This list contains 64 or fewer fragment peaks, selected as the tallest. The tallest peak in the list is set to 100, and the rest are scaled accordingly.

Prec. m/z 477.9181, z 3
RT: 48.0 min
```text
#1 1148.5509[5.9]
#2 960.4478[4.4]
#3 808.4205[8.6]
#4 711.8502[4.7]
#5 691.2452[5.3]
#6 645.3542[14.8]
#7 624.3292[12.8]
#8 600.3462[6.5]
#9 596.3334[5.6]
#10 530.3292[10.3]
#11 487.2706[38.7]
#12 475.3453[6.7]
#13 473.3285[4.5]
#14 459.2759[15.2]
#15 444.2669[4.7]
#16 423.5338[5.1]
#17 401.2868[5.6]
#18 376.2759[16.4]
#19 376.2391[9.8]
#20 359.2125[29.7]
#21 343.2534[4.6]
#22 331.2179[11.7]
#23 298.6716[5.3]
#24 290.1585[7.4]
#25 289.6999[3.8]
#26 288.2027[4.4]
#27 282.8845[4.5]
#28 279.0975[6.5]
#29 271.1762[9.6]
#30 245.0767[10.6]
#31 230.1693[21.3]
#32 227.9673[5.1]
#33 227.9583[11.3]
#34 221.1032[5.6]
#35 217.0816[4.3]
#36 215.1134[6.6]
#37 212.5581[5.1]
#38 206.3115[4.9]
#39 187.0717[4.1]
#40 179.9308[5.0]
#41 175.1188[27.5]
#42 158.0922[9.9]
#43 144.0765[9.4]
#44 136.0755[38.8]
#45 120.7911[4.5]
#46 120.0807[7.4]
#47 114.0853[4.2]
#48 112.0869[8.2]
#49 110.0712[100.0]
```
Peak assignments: 175.1188 is y1, 288.2027 is y2, 401.2868 is y3, 530.3292 is y4, 645.3542 is y5, 808.4205 is y6, 359.2125 is b1, 487.2706 is b2, 624.3292 is b3, 158.0922 is y1-NH3, 271.1762 is y2-NH3, 331.2179 is a1, 459.2759 is a2, 596.3334 is a3, 217.0816 is internal DE-CO, 245.0767 is internal DE, 279.0975 is internal YD, 110.0712 is imm H, 112.0869 is imm R-NH3, 136.0755 is imm Y, 230.1693 is cleaved tag
Proposed peptide: (+229.16)-EQHYDELLR, almost certain, 99%
Formula: C60[13C]4H99N16[15N]O20
Mass error: -2.2 ppm
Intensity explained: 70%
From protein: LD10016p (Dmel\CG2004, Q9W3C3)
Taxon: Drosophila melanogaster
Order taken from the database: none

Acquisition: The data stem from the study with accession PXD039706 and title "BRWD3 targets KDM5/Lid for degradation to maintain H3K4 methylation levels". The sample was prepared from Drosophila melanogaster. Protein cleavage by trypsin. The mass spectrometer used was Orbitrap Fusion, with HCD as the fragmentation method.